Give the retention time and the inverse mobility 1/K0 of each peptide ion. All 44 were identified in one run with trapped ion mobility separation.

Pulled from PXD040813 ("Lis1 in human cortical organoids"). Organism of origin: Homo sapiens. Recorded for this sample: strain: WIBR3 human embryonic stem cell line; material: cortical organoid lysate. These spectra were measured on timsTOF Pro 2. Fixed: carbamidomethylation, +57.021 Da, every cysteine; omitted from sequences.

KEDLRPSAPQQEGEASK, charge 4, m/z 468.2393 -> 1/K0 0.786, RT 10.5 min
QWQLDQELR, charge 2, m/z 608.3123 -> 1/K0 0.931, RT 45.5 min
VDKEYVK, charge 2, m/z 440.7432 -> 1/K0 0.787, RT 3.8 min
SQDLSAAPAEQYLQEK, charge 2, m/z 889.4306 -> 1/K0 1.070, RT 45.9 min
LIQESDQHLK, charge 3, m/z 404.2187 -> 1/K0 0.707, RT 11.8 min
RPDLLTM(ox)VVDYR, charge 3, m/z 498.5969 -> 1/K0 0.800, RT 52.8 min
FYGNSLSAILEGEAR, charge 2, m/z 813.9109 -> 1/K0 1.023, RT 65.6 min
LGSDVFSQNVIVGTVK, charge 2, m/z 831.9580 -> 1/K0 1.015, RT 60.0 min
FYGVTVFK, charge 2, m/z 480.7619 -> 1/K0 0.795, RT 50.4 min
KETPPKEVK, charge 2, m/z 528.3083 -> 1/K0 0.821, RT 2.3 min
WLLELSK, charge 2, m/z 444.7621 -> 1/K0 0.752, RT 55.7 min
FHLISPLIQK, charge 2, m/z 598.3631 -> 1/K0 0.893, RT 51.3 min
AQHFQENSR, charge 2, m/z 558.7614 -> 1/K0 0.830, RT 2.0 min
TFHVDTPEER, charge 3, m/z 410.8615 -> 1/K0 0.680, RT 20.5 min
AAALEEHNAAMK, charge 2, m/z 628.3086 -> 1/K0 0.907, RT 9.6 min
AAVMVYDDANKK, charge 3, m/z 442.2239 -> 1/K0 0.714, RT 15.3 min
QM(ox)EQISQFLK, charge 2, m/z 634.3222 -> 1/K0 0.948, RT 42.4 min
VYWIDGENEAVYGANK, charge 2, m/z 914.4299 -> 1/K0 1.110, RT 52.5 min
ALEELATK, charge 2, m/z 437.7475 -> 1/K0 0.740, RT 20.0 min
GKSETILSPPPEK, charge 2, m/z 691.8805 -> 1/K0 0.941, RT 20.1 min
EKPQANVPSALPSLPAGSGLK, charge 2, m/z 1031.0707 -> 1/K0 1.178, RT 50.7 min
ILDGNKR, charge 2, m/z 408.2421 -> 1/K0 0.753, RT 1.0 min
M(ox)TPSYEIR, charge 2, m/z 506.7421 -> 1/K0 0.832, RT 19.2 min
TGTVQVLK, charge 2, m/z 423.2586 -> 1/K0 0.746, RT 15.5 min
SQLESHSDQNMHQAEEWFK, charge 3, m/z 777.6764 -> 1/K0 0.914, RT 40.5 min
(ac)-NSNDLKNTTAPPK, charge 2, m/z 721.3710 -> 1/K0 0.954, RT 24.0 min
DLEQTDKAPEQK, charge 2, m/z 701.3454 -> 1/K0 0.931, RT 9.7 min
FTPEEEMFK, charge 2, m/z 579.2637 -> 1/K0 0.862, RT 42.6 min
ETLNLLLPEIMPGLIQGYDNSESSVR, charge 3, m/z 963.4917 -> 1/K0 0.991, RT 102.3 min
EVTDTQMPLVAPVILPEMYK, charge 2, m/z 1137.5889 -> 1/K0 1.194, RT 85.5 min
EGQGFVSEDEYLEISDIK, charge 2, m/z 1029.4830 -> 1/K0 1.143, RT 65.0 min
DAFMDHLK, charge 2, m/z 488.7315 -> 1/K0 0.794, RT 30.7 min
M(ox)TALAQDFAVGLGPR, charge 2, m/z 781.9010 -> 1/K0 1.013, RT 79.1 min
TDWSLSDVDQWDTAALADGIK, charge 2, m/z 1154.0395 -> 1/K0 1.211, RT 82.9 min
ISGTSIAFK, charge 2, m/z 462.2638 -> 1/K0 0.765, RT 30.1 min
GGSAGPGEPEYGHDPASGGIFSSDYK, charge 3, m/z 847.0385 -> 1/K0 0.907, RT 44.1 min
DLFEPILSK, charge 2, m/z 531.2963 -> 1/K0 0.824, RT 61.5 min
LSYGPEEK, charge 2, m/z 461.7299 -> 1/K0 0.782, RT 14.0 min
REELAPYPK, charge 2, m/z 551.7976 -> 1/K0 0.875, RT 15.4 min
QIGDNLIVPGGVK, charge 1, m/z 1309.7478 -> 1/K0 1.537, RT 49.5 min
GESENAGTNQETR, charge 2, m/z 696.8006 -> 1/K0 0.887, RT 3.5 min
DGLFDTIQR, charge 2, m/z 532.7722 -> 1/K0 0.818, RT 50.1 min
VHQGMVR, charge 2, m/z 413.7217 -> 1/K0 0.742, RT 3.5 min
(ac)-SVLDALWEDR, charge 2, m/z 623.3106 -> 1/K0 0.916, RT 86.6 min